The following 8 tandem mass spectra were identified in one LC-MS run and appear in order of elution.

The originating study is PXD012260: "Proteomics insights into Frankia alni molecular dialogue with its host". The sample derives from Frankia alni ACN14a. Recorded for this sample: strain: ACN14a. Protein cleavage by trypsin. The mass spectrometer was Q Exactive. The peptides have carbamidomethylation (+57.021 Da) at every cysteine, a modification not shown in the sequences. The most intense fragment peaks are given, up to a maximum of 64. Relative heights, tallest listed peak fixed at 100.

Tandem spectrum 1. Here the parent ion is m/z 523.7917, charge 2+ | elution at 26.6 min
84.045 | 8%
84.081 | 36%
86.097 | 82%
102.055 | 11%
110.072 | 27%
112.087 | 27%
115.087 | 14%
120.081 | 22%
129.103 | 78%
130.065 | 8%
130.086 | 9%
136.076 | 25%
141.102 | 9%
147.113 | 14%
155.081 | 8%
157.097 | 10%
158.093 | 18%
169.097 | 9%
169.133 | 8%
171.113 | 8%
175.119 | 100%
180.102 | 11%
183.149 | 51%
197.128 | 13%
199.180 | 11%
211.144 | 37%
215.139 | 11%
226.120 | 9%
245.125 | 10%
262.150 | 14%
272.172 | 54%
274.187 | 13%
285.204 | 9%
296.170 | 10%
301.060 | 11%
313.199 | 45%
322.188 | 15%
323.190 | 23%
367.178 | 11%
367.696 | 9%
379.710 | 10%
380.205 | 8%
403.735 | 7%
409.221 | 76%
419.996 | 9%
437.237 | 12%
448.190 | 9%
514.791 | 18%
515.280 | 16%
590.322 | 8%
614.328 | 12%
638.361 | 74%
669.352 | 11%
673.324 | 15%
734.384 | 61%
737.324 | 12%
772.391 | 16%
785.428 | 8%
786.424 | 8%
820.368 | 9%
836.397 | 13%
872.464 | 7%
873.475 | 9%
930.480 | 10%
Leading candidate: VGRPLDFSR (prob. 0.99)
Bond coverage: 5 of 8
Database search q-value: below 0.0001
Assignments: 175.119: y1, 86.097: Imm-L/I, 129.103: a2, 409.221: y3, 638.361: b6, 734.384: y6, 183.149: internal PL-CO, 313.199: b3, 211.144: internal PL, 112.087: Imm-R-NH3, 120.081: Imm-F, 514.791: parent-H2O 2+, 158.093: y1-NH3, 515.280: parent-NH3 2+, 262.150: y2, 437.237: y7-NH3 2+, 245.125: y2-NH3, 157.097: b2, 296.170: b3-NH3, 930.480: y8-NH3, 367.696: y6 2+, 285.204: a3, 786.424: b7 iso1, 785.428: b7, 872.464: b8

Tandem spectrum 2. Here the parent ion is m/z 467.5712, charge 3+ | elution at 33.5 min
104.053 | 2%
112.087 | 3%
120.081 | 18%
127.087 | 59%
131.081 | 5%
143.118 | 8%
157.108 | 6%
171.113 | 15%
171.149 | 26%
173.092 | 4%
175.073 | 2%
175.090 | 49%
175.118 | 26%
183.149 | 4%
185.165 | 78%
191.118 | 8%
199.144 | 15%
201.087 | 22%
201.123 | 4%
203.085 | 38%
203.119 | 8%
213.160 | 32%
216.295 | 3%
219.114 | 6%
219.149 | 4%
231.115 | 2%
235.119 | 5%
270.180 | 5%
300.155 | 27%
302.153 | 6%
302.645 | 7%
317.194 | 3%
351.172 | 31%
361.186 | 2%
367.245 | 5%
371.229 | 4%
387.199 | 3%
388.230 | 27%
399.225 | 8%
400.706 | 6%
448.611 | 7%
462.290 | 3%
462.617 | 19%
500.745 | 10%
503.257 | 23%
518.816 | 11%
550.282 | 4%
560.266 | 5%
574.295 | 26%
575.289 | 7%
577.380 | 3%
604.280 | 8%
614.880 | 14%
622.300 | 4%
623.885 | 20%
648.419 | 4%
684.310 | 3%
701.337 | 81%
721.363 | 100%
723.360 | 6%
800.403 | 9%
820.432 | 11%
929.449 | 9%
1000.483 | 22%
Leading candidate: AMVVAEVPHYER (prob. 0.99)
Bond coverage: 8 of 11
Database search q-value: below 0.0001
Assignments: 701.337: y5, 175.090: a2, 203.085: b2, 351.172: y5 2+, 300.155: internal VAE, 175.118: y1, 1000.483: y8, 500.745: y8 2+, 800.403: y6, 929.449: y7, 604.280: y4, 399.225: internal VVAE, 302.645: y4 2+, 157.108: y1-H2O, 400.706: y6 2+, 302.153: b3, 270.180: internal VVA, 550.282: y9 2+, 112.087: Imm-R-NH3, 684.310: y5-NH3, 104.053: Imm-M
Another precursor seems to contribute: RPLPIALVRPDR [z=3] - 367.245: b3, 387.199: y3, 577.380: b5, 648.419: b6

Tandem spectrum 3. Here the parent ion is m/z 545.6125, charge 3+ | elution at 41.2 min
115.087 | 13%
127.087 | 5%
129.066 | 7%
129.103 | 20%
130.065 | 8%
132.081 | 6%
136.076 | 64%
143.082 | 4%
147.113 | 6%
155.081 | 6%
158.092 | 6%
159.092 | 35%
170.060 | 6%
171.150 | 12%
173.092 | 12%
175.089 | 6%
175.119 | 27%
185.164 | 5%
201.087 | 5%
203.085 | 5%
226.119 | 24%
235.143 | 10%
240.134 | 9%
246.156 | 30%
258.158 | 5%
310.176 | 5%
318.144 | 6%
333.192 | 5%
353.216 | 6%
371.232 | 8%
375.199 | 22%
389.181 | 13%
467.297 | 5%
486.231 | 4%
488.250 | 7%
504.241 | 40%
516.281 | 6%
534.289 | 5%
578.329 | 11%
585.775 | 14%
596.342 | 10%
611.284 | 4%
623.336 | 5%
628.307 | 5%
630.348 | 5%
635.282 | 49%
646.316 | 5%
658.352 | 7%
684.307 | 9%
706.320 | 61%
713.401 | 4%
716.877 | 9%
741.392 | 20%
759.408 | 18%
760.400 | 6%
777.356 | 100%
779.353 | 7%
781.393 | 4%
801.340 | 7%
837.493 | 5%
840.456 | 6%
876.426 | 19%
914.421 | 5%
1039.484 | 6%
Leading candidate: EKLPQYVAAMEEAR (prob. 0.99)
Bond coverage: 10 of 13
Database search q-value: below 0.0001
Assignments: 777.356: y7, 136.076: Imm-Y, 706.320: y6, 635.282: y5, 504.241: y4, 246.156: y2, 175.119: y1, 226.119: internal PQ, 375.199: y3, 741.392: b6-H2O, 876.426: y8, 759.408: b6, 389.181: y7 2+, 115.087: internal AA-CO, 173.092: internal EA-CO, 578.329: b5-H2O, 596.342: b5, 240.134: b2-H2O, 371.232: b3, 488.250: internal PQYV, 318.144: y5 2+, 1039.484: y9, 840.456: b7-H2O, 353.216: b3-H2O, 158.092: y1-NH3, 175.089: internal AM-CO, 201.087: internal EA, 467.297: internal KLPQ, 203.085: internal AM, 486.231: y4-H2O, 143.082: internal AA

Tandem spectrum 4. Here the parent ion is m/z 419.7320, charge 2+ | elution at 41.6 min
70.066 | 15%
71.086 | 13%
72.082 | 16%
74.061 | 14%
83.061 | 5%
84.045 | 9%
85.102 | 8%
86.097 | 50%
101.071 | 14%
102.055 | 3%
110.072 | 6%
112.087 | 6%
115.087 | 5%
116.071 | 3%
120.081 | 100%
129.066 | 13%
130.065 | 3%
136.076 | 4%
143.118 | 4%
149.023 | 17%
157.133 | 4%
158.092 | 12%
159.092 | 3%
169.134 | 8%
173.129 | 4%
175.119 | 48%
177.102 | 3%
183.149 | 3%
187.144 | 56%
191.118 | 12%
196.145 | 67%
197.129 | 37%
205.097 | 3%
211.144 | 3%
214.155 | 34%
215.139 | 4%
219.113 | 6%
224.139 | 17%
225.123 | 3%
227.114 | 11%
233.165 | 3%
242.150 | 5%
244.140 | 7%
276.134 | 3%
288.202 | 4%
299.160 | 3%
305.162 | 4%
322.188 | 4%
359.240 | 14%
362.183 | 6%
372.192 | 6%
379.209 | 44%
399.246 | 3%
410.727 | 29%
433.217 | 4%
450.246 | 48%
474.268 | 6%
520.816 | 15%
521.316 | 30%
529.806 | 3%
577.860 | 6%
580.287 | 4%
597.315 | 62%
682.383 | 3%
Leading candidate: QIFAGFR (prob. 0.99)
Bond coverage: 5 of 6
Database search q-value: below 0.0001
Assignments: 120.081: Imm-F, 597.315: y5, 86.097: Imm-L/I, 175.119: y1, 450.246: y4, 379.209: y3, 214.155: a2, 410.727: parent-H2O 2+, 224.139: b2-H2O, 101.071: a1, 129.066: internal AG, 191.118: internal FA-CO, 158.092: y1-NH3, 84.045: Imm-Q-NH3, 112.087: Imm-R-NH3, 372.192: b3-NH3, 362.183: y3-NH3, 219.113: internal FA, 242.150: b2, 305.162: y2-NH3, 433.217: y4-NH3, 322.188: y2, 580.287: y5-NH3, 205.097: internal GF, 299.160: y5 2+, 225.123: b2-NH3, 276.134: internal FAG, 177.102: internal GF-CO

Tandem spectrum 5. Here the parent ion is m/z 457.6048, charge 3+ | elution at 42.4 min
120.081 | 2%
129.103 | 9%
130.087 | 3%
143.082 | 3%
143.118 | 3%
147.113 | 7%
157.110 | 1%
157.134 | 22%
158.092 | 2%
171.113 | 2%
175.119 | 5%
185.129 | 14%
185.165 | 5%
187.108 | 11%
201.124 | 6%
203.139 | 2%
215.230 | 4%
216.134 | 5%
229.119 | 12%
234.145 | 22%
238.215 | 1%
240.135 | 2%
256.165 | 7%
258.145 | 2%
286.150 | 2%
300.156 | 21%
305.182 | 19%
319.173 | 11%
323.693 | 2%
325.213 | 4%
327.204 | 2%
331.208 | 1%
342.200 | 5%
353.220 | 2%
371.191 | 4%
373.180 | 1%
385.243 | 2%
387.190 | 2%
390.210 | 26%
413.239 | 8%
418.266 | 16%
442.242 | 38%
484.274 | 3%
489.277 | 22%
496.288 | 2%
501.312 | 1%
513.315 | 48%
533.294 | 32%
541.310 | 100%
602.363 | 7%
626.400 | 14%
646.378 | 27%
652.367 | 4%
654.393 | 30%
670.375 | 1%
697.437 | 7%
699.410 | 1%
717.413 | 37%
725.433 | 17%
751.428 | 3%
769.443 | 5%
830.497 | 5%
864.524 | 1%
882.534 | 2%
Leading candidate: REVGVIAIDLASK (prob. 0.99)
Bond coverage: 10 of 12
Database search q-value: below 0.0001
Assignments: 541.310: b5, 513.315: a5, 442.242: b4, 717.413: y7, 533.294: y5, 654.393: b6, 646.378: y6, 157.134: internal IA-CO, 234.145: y2, 300.156: internal AID, 305.182: y3, 725.433: b7, 418.266: y4, 626.400: a6, 185.129: internal IA, 229.119: internal EV, 129.103: y1-H2O, 413.239: internal IAID, 147.113: y1, 697.437: a7, 256.165: internal VGV, 201.124: y4-NH3 2+, 342.200: internal IDL, 216.134: y2-H2O, 830.497: y8, 130.087: y1-NH3, 258.145: y5-H2O 2+, 323.693: y6 2+, 286.150: b2, 387.190: internal DLAS, 699.410: y7-H2O

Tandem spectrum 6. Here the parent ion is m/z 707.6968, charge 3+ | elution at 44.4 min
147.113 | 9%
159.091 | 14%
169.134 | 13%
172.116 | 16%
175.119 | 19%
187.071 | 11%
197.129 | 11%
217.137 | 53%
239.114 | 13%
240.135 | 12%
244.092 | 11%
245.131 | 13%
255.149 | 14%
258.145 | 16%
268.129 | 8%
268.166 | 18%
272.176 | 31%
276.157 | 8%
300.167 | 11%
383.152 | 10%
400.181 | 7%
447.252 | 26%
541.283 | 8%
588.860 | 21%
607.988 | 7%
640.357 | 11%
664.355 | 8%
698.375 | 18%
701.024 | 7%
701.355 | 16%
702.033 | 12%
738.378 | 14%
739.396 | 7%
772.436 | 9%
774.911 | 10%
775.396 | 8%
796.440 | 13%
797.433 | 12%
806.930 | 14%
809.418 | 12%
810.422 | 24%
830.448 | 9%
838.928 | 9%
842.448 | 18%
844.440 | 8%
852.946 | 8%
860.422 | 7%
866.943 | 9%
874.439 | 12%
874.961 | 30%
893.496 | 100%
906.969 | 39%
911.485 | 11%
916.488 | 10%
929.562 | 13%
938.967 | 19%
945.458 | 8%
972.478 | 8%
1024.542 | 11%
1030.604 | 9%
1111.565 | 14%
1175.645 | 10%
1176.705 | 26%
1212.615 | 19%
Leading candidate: EGVDQPVALTSMPGVVQHTR (prob. 0.90)
Bond coverage: 9 of 19
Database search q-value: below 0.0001
Assignments: 893.496: y8, 447.252: y8 2+, 175.119: y1, 1212.615: y11, 268.166: internal PVA, 258.145: a3, 1111.565: y10, 796.440: y7, 640.357: y5, 1024.542: y9, 187.071: b2, 383.152: b4-H2O, 541.283: y4, 268.129: b3-H2O, 400.181: internal GVDQ, 739.396: y14-H2O 2+

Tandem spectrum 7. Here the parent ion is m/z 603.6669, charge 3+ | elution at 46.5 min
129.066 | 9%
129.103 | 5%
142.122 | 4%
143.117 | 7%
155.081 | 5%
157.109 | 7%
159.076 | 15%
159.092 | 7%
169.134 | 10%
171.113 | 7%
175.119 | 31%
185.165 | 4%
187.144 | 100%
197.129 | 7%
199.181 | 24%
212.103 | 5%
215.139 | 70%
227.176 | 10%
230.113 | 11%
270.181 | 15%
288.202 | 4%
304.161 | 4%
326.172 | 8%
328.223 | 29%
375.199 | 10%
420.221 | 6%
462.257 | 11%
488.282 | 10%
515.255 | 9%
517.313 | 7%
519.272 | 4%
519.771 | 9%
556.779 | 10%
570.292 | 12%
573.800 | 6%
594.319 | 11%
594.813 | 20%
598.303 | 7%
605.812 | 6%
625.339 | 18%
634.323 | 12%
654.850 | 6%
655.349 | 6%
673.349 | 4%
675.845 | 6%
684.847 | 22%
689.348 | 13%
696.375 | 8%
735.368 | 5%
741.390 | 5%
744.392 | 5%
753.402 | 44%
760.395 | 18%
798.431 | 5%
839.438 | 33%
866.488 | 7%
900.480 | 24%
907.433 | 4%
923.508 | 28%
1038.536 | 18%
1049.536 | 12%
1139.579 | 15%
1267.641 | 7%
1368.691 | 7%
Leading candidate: TILITGATDGLGAHLAER (prob. 0.99)
Bond coverage: 16 of 17
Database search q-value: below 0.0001
Assignments: 187.144: a2, 215.139: b2, 753.402: y7, 175.119: y1, 328.223: b3, 923.508: y9, 199.181: internal IL-CO, 684.847: y14 2+, 625.339: y5, 1038.536: y10, 1139.579: y11, 159.076: internal TG, 570.292: y11 2+, 634.323: y13 2+, 230.113: internal TGA, 462.257: y9 2+, 375.199: y3, 227.176: internal IL, 488.282: y4, 129.066: internal GA, 519.771: y10 2+, 696.375: y6, 157.109: y1-H2O, 197.129: b2-H2O, 1267.641: y13, 866.488: y8, 171.113: internal GL, 1368.691: y14, 143.117: internal GL-CO, 605.812: y12 2+, 675.845: y14-H2O 2+, 212.103: internal TGA-H2O, 741.390: y15 2+, 304.161: y2

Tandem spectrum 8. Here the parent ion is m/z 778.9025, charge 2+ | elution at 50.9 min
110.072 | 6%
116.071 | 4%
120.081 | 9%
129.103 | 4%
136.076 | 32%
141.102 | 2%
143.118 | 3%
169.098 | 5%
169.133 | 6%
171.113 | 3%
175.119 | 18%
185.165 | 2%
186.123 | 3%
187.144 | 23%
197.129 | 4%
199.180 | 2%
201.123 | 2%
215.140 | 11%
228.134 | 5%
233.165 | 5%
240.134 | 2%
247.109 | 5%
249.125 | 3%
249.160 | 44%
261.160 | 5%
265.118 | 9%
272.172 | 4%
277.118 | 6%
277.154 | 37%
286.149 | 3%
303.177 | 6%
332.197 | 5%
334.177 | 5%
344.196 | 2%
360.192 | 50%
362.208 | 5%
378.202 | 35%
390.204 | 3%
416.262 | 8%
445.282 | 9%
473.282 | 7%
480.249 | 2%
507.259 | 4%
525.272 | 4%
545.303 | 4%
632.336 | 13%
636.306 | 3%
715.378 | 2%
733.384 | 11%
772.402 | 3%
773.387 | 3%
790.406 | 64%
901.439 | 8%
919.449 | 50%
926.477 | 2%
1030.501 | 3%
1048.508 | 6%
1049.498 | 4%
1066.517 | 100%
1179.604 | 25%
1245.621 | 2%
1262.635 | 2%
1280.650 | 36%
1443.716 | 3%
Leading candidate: IYTIFEGTSEIQR (prob. 0.99)
Bond coverage: 12 of 12
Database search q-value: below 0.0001
Assignments: 1066.517: y9, 790.406: y7, 919.449: y8, 360.192: b3-H2O, 249.160: a2, 277.154: b2, 1280.650: y11, 378.202: b3, 136.076: Imm-Y, 1179.604: y10, 187.144: internal TI-CO, 175.119: y1, 632.336: y5, 215.140: internal TI, 733.384: y6, 120.081: Imm-F, 265.118: internal YT, 901.439: y8-H2O, 416.262: y3, 277.118: internal FE, 1048.508: y9-H2O, 303.177: y2, 362.208: internal TIF, 247.109: internal YT-H2O, 261.160: internal IF, 233.165: internal IF-CO, 545.303: y4, 197.129: internal TI-H2O, 525.272: internal YTIF, 1049.498: y9-NH3, 772.402: y7-H2O, 390.204: internal IFE, 1443.716: y12, 249.125: internal FE-CO, 286.149: y2-NH3, 773.387: y7-NH3, 1262.635: y11-H2O, 715.378: y6-H2O, 344.196: internal TIF-H2O